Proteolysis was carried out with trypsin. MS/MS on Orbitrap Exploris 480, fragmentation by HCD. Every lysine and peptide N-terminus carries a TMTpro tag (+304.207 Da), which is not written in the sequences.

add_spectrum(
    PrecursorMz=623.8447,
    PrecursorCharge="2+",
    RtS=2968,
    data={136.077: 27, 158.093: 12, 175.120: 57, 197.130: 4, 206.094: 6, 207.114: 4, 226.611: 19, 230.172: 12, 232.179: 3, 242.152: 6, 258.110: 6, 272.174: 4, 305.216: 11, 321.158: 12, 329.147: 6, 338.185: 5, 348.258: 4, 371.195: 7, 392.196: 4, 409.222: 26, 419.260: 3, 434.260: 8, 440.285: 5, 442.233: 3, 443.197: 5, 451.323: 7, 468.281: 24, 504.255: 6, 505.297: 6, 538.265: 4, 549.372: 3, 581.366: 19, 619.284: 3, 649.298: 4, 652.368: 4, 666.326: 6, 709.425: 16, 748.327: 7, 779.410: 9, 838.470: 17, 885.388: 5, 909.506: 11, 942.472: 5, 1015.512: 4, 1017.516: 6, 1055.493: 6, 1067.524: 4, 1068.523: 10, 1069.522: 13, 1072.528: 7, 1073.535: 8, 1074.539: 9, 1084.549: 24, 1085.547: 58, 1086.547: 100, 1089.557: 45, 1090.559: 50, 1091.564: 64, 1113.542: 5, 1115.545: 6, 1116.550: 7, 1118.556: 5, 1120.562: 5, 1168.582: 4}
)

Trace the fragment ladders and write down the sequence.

The precursor has m/z 623.8447 and charge 2+, which gives a neutral mass of 1245.675 Da.

The y-ion series, read from the C-terminus, with a start of 19.018 (water plus a proton):
y1 175.120: +156.102 = R
y2 338.185: +163.065 = Y
y3 409.222: +71.037 = A
y4 538.265: +129.043 = E
y5 666.326: +128.061 = Q
y6 779.410: +113.084 = L/I
Remainder from the last y ion to MH+: 467.27 = Y with the terminal +304.21

The b-ion series, read from the N-terminus, with a start of 1.007 (one proton):
b1 468.281: +467.274 = Y with the terminal +304.21
b2 581.366: +113.085 = L/I
b3 709.425: +128.059 = Q
b4 838.470: +129.045 = E
b5 909.506: +71.036 = A
What remains between the final b ion and the whole peptide (MH+, less water)? 319.17 = possibly R + Y (order not shown)

The sequence assigned to this spectrum is YIQEAYR, and its computed mass is 1245.668 Da. The ladders do not distinguish L from I.

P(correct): 99%
Fragment annotation: 136.077 = immonium Y; 158.093 = y1-NH3; 175.120 = y1; 305.216 = intact tag; 321.158 = y2-NH3; 329.147 = internal-QEA; 338.185 = y2; 371.195 = internal-IQE; 392.196 = y3-NH3; 409.222 = y3; 440.285 = a1; 442.233 = internal-IQEA; 468.281 = b1; 538.265 = y4; 581.366 = b2; 649.298 = y5-NH3; 666.326 = y5; 709.425 = b3; 779.410 = y6; 838.470 = b4; 909.506 = b5